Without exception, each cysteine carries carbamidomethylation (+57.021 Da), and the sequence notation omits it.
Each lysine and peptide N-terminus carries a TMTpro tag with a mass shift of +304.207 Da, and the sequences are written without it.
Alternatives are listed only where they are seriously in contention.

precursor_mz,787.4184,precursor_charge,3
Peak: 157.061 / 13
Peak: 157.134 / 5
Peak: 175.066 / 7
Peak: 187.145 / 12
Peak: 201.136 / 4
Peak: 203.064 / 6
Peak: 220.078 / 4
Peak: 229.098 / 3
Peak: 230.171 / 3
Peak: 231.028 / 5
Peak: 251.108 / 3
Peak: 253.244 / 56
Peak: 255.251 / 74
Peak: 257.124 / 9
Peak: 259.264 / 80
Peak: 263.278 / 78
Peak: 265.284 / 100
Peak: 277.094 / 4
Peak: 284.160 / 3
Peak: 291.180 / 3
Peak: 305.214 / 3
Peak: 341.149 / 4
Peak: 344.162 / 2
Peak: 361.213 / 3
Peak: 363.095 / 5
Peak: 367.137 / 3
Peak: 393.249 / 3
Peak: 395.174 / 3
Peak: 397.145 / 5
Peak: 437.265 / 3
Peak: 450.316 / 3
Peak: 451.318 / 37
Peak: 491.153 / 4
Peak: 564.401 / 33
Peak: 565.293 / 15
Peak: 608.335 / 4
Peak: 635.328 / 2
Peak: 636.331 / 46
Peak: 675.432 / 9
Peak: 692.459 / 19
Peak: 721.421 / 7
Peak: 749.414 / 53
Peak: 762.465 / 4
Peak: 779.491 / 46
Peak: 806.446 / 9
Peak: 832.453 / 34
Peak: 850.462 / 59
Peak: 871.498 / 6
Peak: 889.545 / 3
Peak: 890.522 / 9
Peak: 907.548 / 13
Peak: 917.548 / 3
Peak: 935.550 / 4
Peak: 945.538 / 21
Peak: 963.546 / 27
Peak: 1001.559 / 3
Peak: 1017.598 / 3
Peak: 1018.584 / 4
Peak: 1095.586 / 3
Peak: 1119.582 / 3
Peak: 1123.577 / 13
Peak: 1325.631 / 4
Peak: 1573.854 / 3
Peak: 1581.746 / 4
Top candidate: MEAITLCSDQQSQLK [99%]
Theoretical neutral mass: 2359.2373 Da
Mass error: -1.6 ppm
Bonds covered: 12 of 14
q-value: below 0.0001
Neutral mass: 2359.233 Da
Residues the ladder does not order: M1-E2, S8-D9
Marked peaks:
451.318  y1
564.401  y2
692.459  y3
779.491  y4
907.548  y5
565.293  b2
636.331  b3
749.414  b4
850.462  b5
963.546  b6
1123.577  b7
1325.631  b9
1581.746  b11
675.432  y3-17
762.465  y4-17
889.545  y5-18
890.522  y5-17
1017.598  y6-18
1018.584  y6-17
832.453  b5-18
945.538  b6-18
608.335  a3
721.421  a4
935.550  a6
1095.586  a7
203.064  int(SD)
257.124  int(QQ)
363.095  int(CSD)
491.153  int(CSDQ)
305.214  cleaved tag

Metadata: Derived from Cricetulus griseus. Sample conditions: run type: fraction series; strain: CHO-K1 GS; material: cells; extract: tryptic peptides, high pH reversed-phase fraction; fraction: fraction 3. The sample was digested using trypsin. Instrument for these spectra: timsTOF Pro.